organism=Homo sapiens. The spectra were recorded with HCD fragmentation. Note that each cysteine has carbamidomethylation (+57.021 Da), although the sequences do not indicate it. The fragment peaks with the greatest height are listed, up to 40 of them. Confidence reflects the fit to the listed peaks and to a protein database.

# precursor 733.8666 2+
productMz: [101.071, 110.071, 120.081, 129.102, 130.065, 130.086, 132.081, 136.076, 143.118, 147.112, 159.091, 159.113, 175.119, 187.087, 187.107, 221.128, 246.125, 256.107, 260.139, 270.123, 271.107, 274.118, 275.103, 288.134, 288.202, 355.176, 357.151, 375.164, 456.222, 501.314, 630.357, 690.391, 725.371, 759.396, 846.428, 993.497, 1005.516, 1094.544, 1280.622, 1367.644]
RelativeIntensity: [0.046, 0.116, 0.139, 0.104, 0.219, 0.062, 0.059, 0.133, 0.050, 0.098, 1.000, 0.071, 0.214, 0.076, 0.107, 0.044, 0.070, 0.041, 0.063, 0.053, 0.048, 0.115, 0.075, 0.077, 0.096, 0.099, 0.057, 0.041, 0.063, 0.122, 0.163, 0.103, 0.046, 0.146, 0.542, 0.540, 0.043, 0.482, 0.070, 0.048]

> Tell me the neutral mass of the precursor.
Applying (m/z − 1.00728) × 2 yields 1465.719 Da.

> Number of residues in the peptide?
12 residues.

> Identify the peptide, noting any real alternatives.
VSWTFSEENVIR
ID confidence: very strong

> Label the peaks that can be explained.
120.081 -> immonium F; 159.091 -> immonium W; 159.113 -> a2; 175.119 -> y1; 187.107 -> b2; 246.125 -> internal-SW-CO; 256.107 -> internal-SW-H2O; 260.139 -> internal-WT-CO; 270.123 -> internal-WT-H2O; 274.118 -> internal-SW; 288.134 -> internal-WT; 288.202 -> y2; 355.176 -> b3-H2O; 375.164 -> internal-SWT; 456.222 -> b4-H2O; 501.314 -> y4; 630.357 -> y5; 759.396 -> y6; 846.428 -> y7; 993.497 -> y8; 1094.544 -> y9; 1280.622 -> y10; 1367.644 -> y11

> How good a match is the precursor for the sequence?
theoretical_mz=733.8673; error=-1.0 ppm.